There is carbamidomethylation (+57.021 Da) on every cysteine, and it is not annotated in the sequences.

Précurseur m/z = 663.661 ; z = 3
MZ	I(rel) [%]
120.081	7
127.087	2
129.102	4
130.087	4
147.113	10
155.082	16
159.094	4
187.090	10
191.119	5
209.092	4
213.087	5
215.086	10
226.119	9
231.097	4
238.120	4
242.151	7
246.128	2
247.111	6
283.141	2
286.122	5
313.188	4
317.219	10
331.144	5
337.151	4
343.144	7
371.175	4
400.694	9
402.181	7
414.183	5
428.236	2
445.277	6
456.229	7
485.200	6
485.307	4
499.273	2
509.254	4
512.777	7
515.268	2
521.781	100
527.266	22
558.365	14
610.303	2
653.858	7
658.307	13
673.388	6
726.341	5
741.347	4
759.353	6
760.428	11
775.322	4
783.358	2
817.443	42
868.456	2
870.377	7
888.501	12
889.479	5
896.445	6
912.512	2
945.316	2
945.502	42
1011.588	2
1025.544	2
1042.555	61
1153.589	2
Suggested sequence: CIGAIAMTEPGAGSDLQGIK
Certainty: 0.99
Modifications: only the fixed ones | Chemical formula: C83H141N23O29S2 | Protein: Long-chain specific acyl-CoA dehydrogenase, mitochondrial (ACADL, P28330) | Protein positions: 166-185 | Taxon: Homo sapiens | Stretches of unproven order: C1-G3, A6-E9, G11-A12, G18-I19
Ion assignments:
127.087 → internal PG-CO
129.102 → y1-H2O
130.087 → y1-NH3
147.113 → y1
155.082 → internal PG
213.087 → internal TE-H2O
226.119 → internal PGA
231.097 → internal TE
242.151 → internal LQ
246.128 → a2
283.141 → internal PGAG
313.188 → internal GAIA
317.219 → y3
331.144 → b3
402.181 → b4
445.277 → y4
485.200 → internal PGAGSD
512.777 → y11-H2O²⁺
515.268 → b5
521.781 → y11²⁺
558.365 → y5
673.388 → y6
760.428 → y7
817.443 → y8
945.502 → y10
1042.555 → y11
1153.589 → y12-H2O

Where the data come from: The sample was obtained from Homo sapiens. The digesting enzyme was trypsin. The peptide ions were fragmented by HCD.